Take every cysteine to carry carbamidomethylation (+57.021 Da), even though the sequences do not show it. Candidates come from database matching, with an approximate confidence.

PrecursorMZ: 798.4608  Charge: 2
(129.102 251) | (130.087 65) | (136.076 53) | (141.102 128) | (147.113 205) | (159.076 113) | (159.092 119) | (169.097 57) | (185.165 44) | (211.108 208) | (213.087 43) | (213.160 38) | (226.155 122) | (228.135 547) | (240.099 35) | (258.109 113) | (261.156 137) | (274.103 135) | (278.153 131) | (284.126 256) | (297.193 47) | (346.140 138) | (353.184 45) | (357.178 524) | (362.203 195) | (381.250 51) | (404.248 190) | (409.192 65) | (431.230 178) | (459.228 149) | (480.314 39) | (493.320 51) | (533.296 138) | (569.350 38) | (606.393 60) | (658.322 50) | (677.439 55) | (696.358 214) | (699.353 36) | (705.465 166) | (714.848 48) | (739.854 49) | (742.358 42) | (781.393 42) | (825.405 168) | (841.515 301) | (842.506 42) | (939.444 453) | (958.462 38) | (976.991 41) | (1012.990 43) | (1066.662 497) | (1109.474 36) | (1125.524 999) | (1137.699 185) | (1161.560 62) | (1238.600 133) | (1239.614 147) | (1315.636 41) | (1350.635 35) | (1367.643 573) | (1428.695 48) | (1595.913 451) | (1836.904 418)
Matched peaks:
ion	m/z
y1-H2O	129.102
y1-NH3	130.087
immonium Y	136.076
y1	147.113
y2	261.156
b3	346.140
y3	362.203
a4	431.230
b4	459.228
y11++	569.350
y8	841.515
y10	1066.662
y11	1137.699
prec	1595.913
Peptide candidates:
1. (-17.03)-QYAIAPKPVALVTNK - 99%
Formula: C75H122N18O20; Monoisotopic mass: 1594.9083 Da; Intensity explained: 28%; Bonds covered: 7 of 14; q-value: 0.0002; Protein match: Protein lin-54 homolog isoform X1 (LOC113507636, A0A7E5X0W9); Protein positions: 179-193; Protein's organism: Trichoplusia ni; Observed mass: 1594.907 Da; Order taken from the database: Q1-A3, P6-K7, P8-V12

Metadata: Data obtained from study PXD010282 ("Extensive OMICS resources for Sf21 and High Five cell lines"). Species listed for the study: Spodoptera frugiperda and Trichoplusia ni. The sample: strain: High Five; material: cells; extract: tryptic peptides, high pH reversed-phase prefractionated; method: MaxQuant Andromeda peak list, HCD FTMS. Digestion enzyme: trypsin. Fragments with a clear isotope pattern were recalculated as singly charged ions.